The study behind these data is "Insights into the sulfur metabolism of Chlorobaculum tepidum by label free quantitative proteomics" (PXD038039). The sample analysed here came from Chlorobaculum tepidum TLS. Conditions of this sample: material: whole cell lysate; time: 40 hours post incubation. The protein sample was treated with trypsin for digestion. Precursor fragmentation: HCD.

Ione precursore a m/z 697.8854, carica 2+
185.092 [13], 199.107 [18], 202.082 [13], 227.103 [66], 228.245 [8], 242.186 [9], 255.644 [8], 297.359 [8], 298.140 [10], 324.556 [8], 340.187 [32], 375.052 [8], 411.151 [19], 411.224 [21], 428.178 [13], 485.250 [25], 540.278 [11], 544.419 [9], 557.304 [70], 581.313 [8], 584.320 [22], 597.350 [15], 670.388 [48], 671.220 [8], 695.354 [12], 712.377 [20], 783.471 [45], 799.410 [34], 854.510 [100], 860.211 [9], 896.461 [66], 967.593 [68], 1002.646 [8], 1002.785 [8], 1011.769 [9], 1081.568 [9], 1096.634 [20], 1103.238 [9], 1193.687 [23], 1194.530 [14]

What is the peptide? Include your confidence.
SNPEIAIIPVADR (99%)

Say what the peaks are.
557.304: y5
670.388: y6 +I
783.471: y7 +I
854.510: y8 +A
967.593: y9 +I
1096.634: y10 +E
1193.687: y11 +P
597.350: y11^2+
202.082: b2 +SN
428.178: b4 +PE
540.278: y5-NH3
411.151: b4-NH3
199.107: int. PE-CO
227.103: int. PE
340.187: int. PEI
411.224: int. PEIA
Probably co-isolated: LKEMLYGDEDPSQVYFR, charge 3, m/z 697.34; its peaks: b2 242.186, y3 485.250, y4 584.320, y5 712.377, y6 799.410, y7 896.461, b10 1194.530